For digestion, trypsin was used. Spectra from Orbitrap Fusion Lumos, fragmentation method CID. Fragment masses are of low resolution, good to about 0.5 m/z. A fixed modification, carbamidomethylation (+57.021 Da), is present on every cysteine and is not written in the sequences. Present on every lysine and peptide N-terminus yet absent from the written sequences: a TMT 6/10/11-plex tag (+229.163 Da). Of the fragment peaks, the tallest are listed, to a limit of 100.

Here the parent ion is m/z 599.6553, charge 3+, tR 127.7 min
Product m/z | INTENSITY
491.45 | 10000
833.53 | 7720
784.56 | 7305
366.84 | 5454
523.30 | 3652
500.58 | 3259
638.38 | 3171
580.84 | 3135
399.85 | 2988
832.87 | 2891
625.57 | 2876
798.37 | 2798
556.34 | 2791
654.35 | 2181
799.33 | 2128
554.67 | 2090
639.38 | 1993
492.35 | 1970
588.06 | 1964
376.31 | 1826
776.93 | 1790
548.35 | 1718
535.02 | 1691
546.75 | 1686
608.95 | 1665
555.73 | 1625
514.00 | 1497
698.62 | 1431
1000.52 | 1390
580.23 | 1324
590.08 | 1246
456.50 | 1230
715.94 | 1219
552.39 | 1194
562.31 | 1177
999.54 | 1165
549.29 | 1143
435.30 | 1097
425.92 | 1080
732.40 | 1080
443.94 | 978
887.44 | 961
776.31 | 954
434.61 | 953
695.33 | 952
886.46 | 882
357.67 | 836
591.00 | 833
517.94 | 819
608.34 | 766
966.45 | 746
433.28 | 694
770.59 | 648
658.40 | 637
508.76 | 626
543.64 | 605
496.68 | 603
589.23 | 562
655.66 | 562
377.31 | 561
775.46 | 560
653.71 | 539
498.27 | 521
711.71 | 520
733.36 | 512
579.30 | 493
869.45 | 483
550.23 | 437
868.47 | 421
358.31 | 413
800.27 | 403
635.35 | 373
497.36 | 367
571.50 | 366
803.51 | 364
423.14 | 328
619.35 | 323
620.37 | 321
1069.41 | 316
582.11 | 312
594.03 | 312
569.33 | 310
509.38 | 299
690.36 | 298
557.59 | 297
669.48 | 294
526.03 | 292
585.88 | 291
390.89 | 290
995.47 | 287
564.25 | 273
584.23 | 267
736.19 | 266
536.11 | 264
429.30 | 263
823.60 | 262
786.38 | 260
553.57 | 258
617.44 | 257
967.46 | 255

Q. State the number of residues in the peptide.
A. 11 residues.

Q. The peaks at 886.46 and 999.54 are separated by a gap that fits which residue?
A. The difference is 113.08, which corresponds to leucine or isoleucine (L/I), residue mass 113.08.

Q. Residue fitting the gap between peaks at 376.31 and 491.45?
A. Observed difference: 115.14. Matching residue: aspartate (D). Residue mass: 115.03.

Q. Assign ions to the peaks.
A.
- 376.31: y1
- 491.45: y2
- 638.38: y3
- 798.37: y4
- 399.85: y4^2
- 456.50: y5^2
- 569.33: b3
- 886.46: b6
- 443.94: b6^2
- 999.54: b7
- 500.58: b7^2
- 580.23: b8^2
- 377.31: y1 isotope
- 492.35: y2 isotope

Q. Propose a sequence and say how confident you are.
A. EPLDTTLCFDK (0.99)

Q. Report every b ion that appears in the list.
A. b3, b6, b7 and b8.